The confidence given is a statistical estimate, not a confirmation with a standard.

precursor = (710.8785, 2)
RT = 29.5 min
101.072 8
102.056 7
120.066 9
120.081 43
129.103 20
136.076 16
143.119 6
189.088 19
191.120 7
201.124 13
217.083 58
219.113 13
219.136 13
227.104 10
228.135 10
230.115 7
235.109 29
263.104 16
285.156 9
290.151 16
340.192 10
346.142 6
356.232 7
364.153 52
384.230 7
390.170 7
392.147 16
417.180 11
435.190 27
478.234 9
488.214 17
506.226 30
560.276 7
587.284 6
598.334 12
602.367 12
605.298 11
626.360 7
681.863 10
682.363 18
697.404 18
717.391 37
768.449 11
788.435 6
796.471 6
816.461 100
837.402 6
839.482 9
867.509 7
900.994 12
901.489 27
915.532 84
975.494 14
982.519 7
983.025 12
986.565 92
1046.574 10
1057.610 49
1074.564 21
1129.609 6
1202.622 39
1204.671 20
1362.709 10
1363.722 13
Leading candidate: SEFAAVVDRVQVT - 0.99
Modifications: none
Theoretical neutral mass: 1419.7358 Da
Intensity explained: 70%
Measured neutral mass: 1419.742 Da
Order taken from the database: S1-E2
Fragment ions: 120.066 -> y1; 219.136 -> y2; 602.367 -> y5; 717.391 -> y6; 816.461 -> y7; 915.532 -> y8; 986.565 -> y9; 1057.610 -> y10; 1204.671 -> y11; 217.083 -> b2; 364.153 -> b3; 435.190 -> b4; 506.226 -> b5; 605.298 -> b6; 975.494 -> b9; 1074.564 -> b10; 1202.622 -> b11; 102.056 -> y1-18; 201.124 -> y2-18; 346.142 -> b3-18; 417.180 -> b4-18; 488.214 -> b5-18; 587.284 -> b6-18; 189.088 -> a2; 478.234 -> a5; 1046.574 -> a10; 191.120 -> FA-28 internal; 219.113 -> FA internal; 228.135 -> VQ internal; 290.151 -> FAA internal; 101.072 -> imm Q; 120.081 -> imm F

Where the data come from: Organism: Desulfofundulus sp. TPOSR. Recorded for this sample: strain: TPOSR (DSM 110707); genome: GCF_011393055.1; material: cells; treatment: methanol (20 mM) as electron donor; time: mid-exponential phase. The proteins underwent trypsin digestion. The instrument was Orbitrap Exploris 480, and the fragmentation method was HCD.